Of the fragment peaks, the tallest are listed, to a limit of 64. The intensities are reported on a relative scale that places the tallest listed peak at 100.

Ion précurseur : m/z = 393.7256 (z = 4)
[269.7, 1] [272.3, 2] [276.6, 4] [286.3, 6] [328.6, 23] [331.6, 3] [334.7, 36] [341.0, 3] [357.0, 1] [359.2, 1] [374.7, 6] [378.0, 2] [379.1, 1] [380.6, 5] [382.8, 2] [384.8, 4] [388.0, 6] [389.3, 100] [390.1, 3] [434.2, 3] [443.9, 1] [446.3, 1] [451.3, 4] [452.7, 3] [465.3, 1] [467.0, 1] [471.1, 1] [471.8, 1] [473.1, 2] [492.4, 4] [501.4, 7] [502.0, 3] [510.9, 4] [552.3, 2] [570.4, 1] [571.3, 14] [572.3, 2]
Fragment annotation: 451.3 (y_1+) | 452.7 (y_6++) | 501.4 (y_7++) | 571.3 (b_2+) | 510.9 (b_7++) | 328.6 (y_7-H2O+++) | 334.7 (b_3++ or y_7+++) | 389.3 (parent-H2O++++) | 572.3 (b_2+ 13C)
Putative peptide: (+304.21)-EHPGGTHTK(+304.21) (strong)
Modified residues: a TMTpro tag on the N-terminus and a TMTpro tag on K9 | Mass error: +1.3 ppm | Cleavages seen: 4 of 8 | Protein match: Corepressor interacting with RBPJ 1 (CIR1, Q86X95) | Residues: 437-445 | Organism: Homo sapiens | Neutral mass: 1570.873 Da | Residues whose order the peaks leave open: E1-H2, G4-H7

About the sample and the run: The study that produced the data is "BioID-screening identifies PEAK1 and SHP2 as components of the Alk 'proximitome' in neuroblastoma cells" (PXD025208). The specimen is from Homo sapiens. The proteins underwent trypsin digestion. Instrument: Orbitrap Fusion Lumos, CID. Expect fragment mass errors of up to 0.5 m/z.